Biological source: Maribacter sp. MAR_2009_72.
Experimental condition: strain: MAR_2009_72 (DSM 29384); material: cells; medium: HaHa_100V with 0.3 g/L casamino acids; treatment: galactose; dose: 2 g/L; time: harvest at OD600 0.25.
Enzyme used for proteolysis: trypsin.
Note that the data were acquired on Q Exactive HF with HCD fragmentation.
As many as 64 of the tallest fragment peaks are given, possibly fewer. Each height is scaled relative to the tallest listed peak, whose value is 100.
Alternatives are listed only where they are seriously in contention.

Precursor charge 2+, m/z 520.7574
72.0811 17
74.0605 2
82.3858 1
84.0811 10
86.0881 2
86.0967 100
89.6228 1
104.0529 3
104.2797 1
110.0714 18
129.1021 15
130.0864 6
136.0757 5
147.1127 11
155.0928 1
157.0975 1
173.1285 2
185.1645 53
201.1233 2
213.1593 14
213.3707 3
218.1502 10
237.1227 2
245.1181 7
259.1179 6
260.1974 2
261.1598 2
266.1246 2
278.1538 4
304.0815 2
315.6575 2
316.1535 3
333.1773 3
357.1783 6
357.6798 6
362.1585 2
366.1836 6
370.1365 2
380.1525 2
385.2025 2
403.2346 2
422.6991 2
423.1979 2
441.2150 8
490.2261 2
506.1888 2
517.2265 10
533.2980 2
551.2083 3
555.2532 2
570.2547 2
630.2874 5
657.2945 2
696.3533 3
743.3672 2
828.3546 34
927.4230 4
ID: IVGNSEYMK (near certain)
Precursor error: -0.6 ppm
Explained intensity: 68%
Observed mass: 1039.500 Da
Specificity: one end was not made by the enzyme
Residues whose order the peaks leave open: G3-N4
Assigned peaks:
mz,ion
72.0811,imm V
84.0811,imm K-NH3
86.0967,imm L/I
104.0529,imm M
129.1021,y1-H2O
130.0864,y1-NH3
136.0757,imm Y
147.1127,y1
157.0975,VG internal
185.1645,a2
213.1593,b2
278.1538,y2
441.2150,y3
570.2547,y4
657.2945,y5
828.3546,y7
927.4230,y8